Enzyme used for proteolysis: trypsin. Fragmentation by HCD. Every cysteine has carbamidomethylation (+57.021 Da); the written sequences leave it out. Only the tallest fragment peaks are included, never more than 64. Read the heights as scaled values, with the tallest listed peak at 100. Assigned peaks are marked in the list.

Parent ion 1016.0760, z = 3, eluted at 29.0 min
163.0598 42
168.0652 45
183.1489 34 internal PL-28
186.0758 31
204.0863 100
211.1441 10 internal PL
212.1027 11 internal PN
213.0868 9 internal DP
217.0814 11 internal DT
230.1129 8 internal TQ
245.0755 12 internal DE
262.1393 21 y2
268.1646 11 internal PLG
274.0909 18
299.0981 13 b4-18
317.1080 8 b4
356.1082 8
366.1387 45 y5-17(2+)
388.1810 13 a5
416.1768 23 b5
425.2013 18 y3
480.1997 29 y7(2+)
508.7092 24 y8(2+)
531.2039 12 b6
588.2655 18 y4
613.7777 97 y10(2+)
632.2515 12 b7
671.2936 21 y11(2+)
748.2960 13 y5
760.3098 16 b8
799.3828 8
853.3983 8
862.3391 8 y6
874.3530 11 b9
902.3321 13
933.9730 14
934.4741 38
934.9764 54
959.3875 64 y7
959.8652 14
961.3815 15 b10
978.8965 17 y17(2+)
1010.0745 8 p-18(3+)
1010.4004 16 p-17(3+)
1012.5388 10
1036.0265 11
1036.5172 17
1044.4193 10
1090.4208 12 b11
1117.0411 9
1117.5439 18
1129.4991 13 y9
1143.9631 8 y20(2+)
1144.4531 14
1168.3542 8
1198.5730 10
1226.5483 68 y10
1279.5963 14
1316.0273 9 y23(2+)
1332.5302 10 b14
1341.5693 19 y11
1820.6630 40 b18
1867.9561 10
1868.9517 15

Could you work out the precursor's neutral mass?
3045.206 Da, from (m/z − 1.00728) × 3.

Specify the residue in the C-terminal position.
Lysine, symbol K.

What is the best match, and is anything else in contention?
GDSGVDTQNSEGNADEEDPLGPNCYYDK, 99%